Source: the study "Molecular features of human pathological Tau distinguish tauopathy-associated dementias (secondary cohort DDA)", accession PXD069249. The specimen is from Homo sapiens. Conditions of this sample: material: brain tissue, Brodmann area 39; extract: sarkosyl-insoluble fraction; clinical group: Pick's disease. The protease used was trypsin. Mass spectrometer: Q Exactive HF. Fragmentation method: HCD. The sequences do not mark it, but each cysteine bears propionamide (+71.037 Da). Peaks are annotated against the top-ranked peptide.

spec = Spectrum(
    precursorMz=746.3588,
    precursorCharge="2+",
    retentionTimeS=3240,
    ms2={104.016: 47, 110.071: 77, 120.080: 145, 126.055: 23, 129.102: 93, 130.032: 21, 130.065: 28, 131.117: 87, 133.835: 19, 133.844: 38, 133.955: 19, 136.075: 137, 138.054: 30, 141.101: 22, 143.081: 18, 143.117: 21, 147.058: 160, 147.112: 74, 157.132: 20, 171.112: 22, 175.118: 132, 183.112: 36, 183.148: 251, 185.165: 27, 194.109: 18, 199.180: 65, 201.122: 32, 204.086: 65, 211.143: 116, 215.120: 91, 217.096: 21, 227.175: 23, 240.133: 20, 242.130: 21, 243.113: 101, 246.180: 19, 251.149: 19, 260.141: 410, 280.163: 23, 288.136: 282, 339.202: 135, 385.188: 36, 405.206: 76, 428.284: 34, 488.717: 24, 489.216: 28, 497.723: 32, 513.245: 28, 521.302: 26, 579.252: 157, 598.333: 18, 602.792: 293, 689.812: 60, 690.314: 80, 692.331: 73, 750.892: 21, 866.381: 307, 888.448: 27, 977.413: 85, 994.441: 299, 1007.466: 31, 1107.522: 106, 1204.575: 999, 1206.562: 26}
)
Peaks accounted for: {"y1": 175.118, "internal PL-CO": 183.148, "internal PL": 211.143, "a2": 260.141, "b2": 288.136, "internal PLQ": 339.202, "b3": 385.188, "y3": 405.206, "y7-H2O^2": 488.717, "y7-H2O^2+i": 489.216, "y7^2": 497.723, "internal CPLQ": 513.245, "y4": 579.252, "y9^2": 602.792, "y10^2": 689.812, "y10^2+i": 690.314, "y5": 692.331, "y6": 866.381, "y7-NH3": 977.413, "y7": 994.441, "y8": 1107.522, "y9": 1204.575}
Putative peptide: ICPLQCICTER
Confidence: very high, 99%
Alternatives: none in contention
Modifications: only the fixed ones
Elemental formula: C61H106N18O19S3
Share of listed intensity explained: 68%
Cleavages seen: 9 of 10
Protein match: Oligodendrocyte-myelin glycoprotein (OMG, P23515)
Precursor neutral mass: 1490.703 Da
Termini: one end was not made by the enzyme